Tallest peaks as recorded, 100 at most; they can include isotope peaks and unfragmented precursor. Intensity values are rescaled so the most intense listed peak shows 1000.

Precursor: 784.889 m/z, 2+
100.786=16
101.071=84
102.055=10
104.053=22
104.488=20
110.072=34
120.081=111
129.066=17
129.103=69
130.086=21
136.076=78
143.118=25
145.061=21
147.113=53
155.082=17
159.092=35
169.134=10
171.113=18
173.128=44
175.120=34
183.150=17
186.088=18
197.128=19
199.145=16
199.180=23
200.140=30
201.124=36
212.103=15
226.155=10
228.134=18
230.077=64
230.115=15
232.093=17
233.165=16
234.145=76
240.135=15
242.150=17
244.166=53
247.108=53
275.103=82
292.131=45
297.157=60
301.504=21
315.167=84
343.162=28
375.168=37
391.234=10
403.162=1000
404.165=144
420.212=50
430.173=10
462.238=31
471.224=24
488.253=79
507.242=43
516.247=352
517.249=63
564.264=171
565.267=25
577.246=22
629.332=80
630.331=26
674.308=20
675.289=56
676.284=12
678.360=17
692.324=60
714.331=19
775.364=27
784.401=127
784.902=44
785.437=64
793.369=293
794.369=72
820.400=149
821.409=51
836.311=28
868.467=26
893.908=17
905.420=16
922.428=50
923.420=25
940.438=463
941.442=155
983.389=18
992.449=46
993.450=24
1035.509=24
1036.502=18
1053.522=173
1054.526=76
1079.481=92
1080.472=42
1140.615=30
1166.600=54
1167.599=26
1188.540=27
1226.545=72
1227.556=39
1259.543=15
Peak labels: y1 147.113; y2 234.145; y4 420.212; y5 507.242; y6 564.264; y7 692.324; y8 793.369; y9 940.438; y10 1053.522; y11 1166.600; b2 275.103; b3 403.162; b4 516.247; b5 629.332; y1-H2O 129.103; y1-NH3 130.086; y7-H2O 674.308; y7-NH3 675.289; y8-H2O 775.364; y9-H2O 922.428; y10-H2O 1035.509; a2 247.108; a3 375.168; a4 488.253; internal GS 145.061; internal QG 186.088; internal TQ-H2O 212.103; internal TQ 230.115; internal QL 242.150; internal YQ 292.131; Q immonium 101.071; E immonium 102.055; F immonium 120.081; Y immonium 136.076; b3 iso1 404.165; b4 iso1 517.249; y6 iso1 565.267; b5 iso1 630.331; y8 iso1 794.369; y9 iso1 941.442; y10 iso1 1054.526; y11 iso1 1167.599
Possible identities:
1) (pyro)-QYQLLFTQGSGESK	highly likely
PTMs: cyclisation to pyroglutamate on the N-terminus
Elemental formula: C70H105N17O24
Cleavages seen: 11 of 13
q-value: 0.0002
Precursor neutral mass: 1567.763 Da

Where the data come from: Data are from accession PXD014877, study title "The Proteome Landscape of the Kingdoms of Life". Experimental condition: organism: Gallus gallus; fraction: high-pH fraction 7. The proteins were cleaved with trypsin. Spectra were acquired by HCD fragmentation; the instrument was Q Exactive.